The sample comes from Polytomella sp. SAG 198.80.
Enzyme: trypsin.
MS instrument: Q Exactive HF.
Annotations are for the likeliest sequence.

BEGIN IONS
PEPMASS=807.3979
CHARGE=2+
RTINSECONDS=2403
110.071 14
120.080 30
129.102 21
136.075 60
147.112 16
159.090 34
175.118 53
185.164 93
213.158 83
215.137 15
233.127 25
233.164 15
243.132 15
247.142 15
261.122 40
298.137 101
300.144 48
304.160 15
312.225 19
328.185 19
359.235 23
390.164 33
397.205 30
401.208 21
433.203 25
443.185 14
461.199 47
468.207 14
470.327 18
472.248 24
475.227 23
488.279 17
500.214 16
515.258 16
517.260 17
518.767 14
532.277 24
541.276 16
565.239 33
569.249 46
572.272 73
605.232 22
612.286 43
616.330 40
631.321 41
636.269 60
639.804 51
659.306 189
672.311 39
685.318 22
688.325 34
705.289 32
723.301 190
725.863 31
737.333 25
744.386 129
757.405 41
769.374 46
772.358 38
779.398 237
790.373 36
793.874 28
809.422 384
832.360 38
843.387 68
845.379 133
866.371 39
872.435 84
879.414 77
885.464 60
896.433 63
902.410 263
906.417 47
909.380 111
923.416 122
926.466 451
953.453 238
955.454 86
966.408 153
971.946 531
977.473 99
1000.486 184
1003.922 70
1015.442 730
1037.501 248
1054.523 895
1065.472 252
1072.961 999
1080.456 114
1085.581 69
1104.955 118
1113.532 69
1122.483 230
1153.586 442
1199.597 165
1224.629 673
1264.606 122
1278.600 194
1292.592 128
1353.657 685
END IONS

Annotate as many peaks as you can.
{"Imm-F": 120.08, "Imm-Y": 136.08, "y1+": 175.12, "a2+": 233.13, "b2+": 261.12, "internal PEA": 298.14, "y3+": 359.24, "b3+": 390.16, "internal PEAV": 397.21, "a4+": 433.20, "b4-H2O+": 443.19, "b4+": 461.20, "y4+": 488.28, "y5+": 616.33, "b6+": 688.33, "y12++": 725.86, "y6+": 779.40, "y7+": 926.47, "y8-NH3+": 1037.50, "y8+": 1054.52, "y9+": 1153.59, "y10+": 1224.63, "y11+": 1353.66}

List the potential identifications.
YPEAVQFYQEALR 0.99

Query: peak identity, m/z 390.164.
m/z 390.164 is identified as b3+, representing the first 3 residues (YPE), charge 1+.

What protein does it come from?
STI1 domain-containing protein (PPAR00522_LOCUS22116, A0A7S0VN33, Polytomella parva), residues 418 to 430.

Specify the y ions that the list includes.
y1, y3, y4, y5, y6, y7, y8, y9, y10, y11 and y12.